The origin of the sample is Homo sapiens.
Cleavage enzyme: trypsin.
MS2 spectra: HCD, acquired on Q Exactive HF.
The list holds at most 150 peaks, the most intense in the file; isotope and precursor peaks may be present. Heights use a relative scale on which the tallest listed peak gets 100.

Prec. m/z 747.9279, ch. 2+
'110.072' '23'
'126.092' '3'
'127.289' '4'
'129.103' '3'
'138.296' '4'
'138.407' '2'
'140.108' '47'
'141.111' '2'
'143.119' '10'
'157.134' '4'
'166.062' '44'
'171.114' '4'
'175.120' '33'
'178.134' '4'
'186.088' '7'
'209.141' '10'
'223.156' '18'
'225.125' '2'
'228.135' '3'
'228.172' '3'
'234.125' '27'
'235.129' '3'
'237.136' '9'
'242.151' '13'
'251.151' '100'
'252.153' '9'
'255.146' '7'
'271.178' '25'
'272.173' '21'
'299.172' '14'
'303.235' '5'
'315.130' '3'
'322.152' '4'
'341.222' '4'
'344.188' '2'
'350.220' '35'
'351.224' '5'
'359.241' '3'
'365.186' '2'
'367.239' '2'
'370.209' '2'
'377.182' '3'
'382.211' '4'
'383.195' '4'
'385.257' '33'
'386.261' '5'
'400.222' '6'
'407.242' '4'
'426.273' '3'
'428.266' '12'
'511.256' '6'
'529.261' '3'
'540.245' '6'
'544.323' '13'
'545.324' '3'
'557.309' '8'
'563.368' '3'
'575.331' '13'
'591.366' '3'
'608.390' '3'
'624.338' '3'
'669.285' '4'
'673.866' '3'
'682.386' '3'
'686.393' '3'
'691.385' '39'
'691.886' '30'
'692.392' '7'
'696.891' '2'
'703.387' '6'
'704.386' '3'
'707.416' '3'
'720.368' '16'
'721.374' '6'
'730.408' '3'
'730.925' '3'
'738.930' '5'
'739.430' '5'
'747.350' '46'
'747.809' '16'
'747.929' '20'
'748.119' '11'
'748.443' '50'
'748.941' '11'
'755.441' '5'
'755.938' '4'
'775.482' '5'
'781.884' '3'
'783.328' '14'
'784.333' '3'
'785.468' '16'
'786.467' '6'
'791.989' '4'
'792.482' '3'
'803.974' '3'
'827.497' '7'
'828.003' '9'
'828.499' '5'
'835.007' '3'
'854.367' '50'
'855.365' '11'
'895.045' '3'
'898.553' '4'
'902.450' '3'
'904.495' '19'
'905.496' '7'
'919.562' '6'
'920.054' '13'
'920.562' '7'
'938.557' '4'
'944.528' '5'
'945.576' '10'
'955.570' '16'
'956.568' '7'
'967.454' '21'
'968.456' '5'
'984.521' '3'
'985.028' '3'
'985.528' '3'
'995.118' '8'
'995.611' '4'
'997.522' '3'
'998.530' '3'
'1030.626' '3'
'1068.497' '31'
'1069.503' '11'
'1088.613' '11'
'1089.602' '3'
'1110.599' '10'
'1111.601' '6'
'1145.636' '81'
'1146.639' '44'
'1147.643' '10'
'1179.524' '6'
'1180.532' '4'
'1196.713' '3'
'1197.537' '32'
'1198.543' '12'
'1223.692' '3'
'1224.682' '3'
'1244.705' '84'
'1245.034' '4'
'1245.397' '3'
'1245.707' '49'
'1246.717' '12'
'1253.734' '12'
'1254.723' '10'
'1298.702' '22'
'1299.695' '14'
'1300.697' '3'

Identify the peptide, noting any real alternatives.
IHVGK[+56.0262]K[+56.0262]YGDIPR [90%]

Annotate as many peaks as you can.
mz,ion
110.072,H immonium
175.120,y1
209.141,internal-HV-CO
223.156,a2
237.136,internal-HV
242.151,internal-GK[+56.0262]
251.151,b2
252.153,b2+i
255.146,y2-NH3
272.173,y2
341.222,internal-VGK[+56.0262]
350.220,b3
351.224,b3+i
383.195,internal-GDIP
385.257,y3
386.261,y3+i
407.242,b4
426.273,internal-GK[+56.0262]K[+56.0262]
557.309,y5
563.368,a5
591.366,b5
682.386,y11-H2O(2+)
691.385,y11(2+)
691.886,y11(2+)+i
692.392,y11(2+)+2i
720.368,y6
721.374,y6+i
738.930,precursor-H2O(2+)
739.430,precursor-H2O(2+)+i
747.929,precursor(2+)
775.482,b6
904.495,y7
905.496,y7+i
938.557,b7
1088.613,y8
1110.599,b9
1111.601,b9+i
1145.636,y9
1146.639,y9+i
1147.643,y9+2i
1223.692,b10
1244.705,y10
1245.707,y10+i
1246.717,y10+2i

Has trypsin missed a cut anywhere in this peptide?
Missed sites: 0.

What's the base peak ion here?
The peak at m/z 251.151 is assigned to b2, which represents the first 2 residues (IH), charge 1+.

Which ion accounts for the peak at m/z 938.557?
The peak at m/z 938.557 belongs to b7, i.e. the first 7 residues (IHVGKKY), charge 1+.

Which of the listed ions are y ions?
y1, y2, y3, y5, y6, y7, y8, y9, y10 and y11.